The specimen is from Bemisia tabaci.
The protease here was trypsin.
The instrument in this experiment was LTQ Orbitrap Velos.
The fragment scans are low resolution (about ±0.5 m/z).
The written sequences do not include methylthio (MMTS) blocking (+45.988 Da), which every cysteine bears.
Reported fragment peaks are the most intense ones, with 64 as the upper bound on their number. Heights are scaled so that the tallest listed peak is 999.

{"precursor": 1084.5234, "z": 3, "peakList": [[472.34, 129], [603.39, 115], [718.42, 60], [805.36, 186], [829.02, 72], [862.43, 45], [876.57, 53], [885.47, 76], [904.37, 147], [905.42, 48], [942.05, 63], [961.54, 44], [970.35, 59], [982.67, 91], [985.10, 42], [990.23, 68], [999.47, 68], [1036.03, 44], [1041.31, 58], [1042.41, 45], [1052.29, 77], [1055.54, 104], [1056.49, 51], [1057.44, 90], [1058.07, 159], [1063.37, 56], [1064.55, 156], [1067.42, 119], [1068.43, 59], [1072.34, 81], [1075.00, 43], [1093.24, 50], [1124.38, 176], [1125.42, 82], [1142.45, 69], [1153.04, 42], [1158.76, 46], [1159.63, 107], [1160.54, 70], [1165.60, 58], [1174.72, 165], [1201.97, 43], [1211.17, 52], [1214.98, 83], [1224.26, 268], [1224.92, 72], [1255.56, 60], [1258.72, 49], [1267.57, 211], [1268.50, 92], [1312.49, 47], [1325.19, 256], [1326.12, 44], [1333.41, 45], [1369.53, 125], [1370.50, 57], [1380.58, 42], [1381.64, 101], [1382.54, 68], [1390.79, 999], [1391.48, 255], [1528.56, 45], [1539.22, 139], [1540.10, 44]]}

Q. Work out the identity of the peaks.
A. 603.39 [y5]; 718.42 [y6]; 805.36 [y7]; 904.37 [y8]; 1067.42 [y9]; 1124.38 [y10]; 1255.56 [y11]; 1312.49 [y12]; 1369.53 [y13]; 862.43 [y16++]; 1063.37 [b11]; 1528.56 [b15]; 829.02 [b16++]; 885.47 [b17++]; 942.05 [b18++]; 1064.55 [b21++]; 1093.24 [b22++]; 1174.72 [b23++]; 1224.26 [b24++]; 1267.57 [b25++]; 1325.19 [b26++]; 1539.22 [b30++]; 1055.54 [b21-H2O++]; 1214.98 [b24-H2O++]; 472.34 [y4 or b5]; 1381.64 [b27-H2O++ or y26-H2O++]; 1390.79 [y26++ or b27++]; 905.42 [y8 iso1]; 1068.43 [y9 iso1]; 1125.42 [y10 iso1]; 1370.50 [y13 iso1]

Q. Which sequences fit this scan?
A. LAASEAATYNAHQSIQILGGMGYVSDMPAER, probability 0.99